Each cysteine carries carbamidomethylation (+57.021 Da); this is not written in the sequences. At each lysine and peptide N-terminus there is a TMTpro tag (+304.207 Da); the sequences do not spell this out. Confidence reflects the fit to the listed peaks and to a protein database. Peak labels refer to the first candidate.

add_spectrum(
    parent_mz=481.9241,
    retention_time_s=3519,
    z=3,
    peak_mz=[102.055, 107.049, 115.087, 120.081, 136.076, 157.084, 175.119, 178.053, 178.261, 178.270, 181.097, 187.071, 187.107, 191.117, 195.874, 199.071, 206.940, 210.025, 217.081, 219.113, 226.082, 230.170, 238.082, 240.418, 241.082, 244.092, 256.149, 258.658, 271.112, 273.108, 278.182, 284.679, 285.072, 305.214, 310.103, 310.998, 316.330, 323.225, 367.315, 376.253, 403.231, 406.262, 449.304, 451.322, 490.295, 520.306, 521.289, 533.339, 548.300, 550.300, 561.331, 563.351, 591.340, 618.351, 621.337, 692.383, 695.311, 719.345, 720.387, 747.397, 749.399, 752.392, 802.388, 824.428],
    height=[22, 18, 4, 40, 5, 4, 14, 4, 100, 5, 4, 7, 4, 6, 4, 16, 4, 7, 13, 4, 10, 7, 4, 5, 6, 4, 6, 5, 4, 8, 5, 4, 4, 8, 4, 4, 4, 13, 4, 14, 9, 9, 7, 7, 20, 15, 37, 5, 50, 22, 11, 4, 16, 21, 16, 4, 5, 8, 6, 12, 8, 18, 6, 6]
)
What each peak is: 175.12 y1, 403.23 y3, 550.30 y4, 621.34 y5, 749.40 y7, 376.25 b1, 548.30 b3, 752.39 b5, 520.31 a3, 102.06 immonium E, 120.08 immonium F, 305.21 intact tag
Leading candidate: AGDFGAAFVER
Confidence: high, 99%
Modified residues: only the fixed ones
Calculated monoisotopic mass: 1442.7479 Da
Protein match: 5-oxoprolinase (Oplah, Q8K010)
Residues: 605-615
Species: Mus musculus
Neutral mass: 1442.750 Da
Order taken from the database: G2-D3, V9-E10

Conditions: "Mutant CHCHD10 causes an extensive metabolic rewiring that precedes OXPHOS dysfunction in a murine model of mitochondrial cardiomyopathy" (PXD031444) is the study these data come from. The sample was sourced from Mus musculus. Conditions of this sample: material: heart. The protease used was trypsin. Recorded with HCD fragmentation (instrument: Orbitrap Fusion Lumos).